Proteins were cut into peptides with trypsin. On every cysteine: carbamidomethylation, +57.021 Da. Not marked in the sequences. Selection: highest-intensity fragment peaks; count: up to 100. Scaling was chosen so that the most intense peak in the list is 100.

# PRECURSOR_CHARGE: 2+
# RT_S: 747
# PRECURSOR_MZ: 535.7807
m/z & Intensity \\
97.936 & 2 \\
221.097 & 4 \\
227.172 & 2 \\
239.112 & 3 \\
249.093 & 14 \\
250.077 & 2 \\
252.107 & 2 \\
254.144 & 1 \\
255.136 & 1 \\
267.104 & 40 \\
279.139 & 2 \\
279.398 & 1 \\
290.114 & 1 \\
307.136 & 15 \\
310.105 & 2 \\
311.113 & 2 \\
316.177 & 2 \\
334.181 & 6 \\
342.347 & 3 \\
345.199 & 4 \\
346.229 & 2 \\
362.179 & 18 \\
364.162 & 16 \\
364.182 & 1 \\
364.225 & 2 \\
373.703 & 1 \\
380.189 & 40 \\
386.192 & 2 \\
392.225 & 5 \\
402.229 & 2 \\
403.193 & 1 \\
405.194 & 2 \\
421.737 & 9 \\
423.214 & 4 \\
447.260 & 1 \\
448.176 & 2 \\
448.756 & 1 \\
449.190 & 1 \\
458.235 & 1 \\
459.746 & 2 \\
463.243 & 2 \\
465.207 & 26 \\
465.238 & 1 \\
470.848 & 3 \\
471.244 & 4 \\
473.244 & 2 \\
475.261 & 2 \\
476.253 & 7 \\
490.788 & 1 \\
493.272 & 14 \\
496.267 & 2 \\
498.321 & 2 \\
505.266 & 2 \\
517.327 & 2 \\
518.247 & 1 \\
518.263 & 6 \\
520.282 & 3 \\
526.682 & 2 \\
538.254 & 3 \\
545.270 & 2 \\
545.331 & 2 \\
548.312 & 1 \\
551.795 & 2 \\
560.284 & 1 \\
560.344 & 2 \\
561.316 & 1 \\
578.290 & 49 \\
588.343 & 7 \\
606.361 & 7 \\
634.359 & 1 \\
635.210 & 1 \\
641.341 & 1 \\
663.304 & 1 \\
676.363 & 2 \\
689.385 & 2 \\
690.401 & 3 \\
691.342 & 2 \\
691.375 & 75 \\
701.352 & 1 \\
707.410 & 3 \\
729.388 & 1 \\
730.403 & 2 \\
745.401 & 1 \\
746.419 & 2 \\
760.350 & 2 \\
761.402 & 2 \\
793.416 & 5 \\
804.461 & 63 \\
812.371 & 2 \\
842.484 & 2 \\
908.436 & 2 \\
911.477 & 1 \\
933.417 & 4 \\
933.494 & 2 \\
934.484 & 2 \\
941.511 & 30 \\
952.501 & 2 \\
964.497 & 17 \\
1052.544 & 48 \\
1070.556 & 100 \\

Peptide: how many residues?
The peptide has 9 residues.

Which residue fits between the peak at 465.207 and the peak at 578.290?
Here the gap is 113.083, a match for leucine or isoleucine (L/I) with its residue mass of 113.084.

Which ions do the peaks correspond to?
* 307.136 = y2 +CK
* 364.162 = y3 +G
* 465.207 = y4 +T
* 578.290 = y5 +L
* 691.375 = y6 +L
* 804.461 = y7 +L
* 941.511 = y8 +H
* 267.104 = b2 +EH
* 380.189 = b3 +L
* 493.272 = b4 +L
* 606.361 = b5 +L
* 707.410 = b6 +T
* 290.114 = y2-NH3
* 448.176 = y4-NH3
* 560.284 = y5-H2O
* 249.093 = b2-H2O
* 362.179 = b3-H2O
* 475.261 = b4-H2O
* 588.343 = b5-H2O
* 689.385 = b6-H2O
* 345.199 = b6-H2O^2+
* 746.419 = b7-H2O
* 373.703 = b7-H2O^2+
* 239.112 = a2
* 1070.556 = prec
* 227.172 = LL internal

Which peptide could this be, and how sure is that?
1. EHLLLTGCK, 0.99

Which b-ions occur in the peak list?
b2, b3, b4, b5 and b6.